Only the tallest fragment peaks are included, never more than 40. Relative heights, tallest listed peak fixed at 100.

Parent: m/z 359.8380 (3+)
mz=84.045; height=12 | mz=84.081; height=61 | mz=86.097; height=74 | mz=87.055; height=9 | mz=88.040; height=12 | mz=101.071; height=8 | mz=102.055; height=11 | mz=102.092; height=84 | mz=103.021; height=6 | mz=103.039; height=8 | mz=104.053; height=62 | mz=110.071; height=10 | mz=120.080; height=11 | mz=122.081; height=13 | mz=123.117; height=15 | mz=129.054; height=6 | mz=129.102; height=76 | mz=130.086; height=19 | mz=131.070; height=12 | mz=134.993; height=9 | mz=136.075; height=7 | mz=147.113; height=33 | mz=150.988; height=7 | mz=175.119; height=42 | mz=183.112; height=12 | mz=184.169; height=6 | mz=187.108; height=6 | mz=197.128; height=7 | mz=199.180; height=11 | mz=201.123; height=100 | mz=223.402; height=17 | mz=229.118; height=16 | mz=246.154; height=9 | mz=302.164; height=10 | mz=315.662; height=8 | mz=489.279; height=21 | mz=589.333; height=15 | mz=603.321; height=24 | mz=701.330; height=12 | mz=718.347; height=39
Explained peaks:
- Imm-E-H2O, 84.045
- Imm-K-NH3, 84.081
- Imm-L/I, 86.097
- Imm-N, 87.055
- Imm-D, 88.040
- Imm-E, 102.055
- Imm-M, 104.053
- y1-H2O, 129.102
- y1-NH3, 130.086
- y1, 147.113
- y5^2, 302.164
- y4, 489.279
- y5, 603.321
- y6, 718.347
Potential peptides:
#1 MDLDNGERK 99%
Mass error: +0.1 ppm
Share of listed intensity explained: 50%
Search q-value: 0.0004
Source protein: Fatty acid synthase subunit alpha (FAS2, P19097)
Protein's organism: Saccharomyces cerevisiae
Neutral mass: 1076.492 Da
Residues the ladder does not order: M1-L3, G6-R8

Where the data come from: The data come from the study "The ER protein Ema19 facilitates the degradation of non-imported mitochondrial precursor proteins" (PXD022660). The study covers Chlamydomonas reinhardtii and Saccharomyces cerevisiae. Enzyme used for proteolysis: trypsin. The instrument used was Q Exactive HF. Fragments with a clear isotope pattern were recalculated as singly charged ions.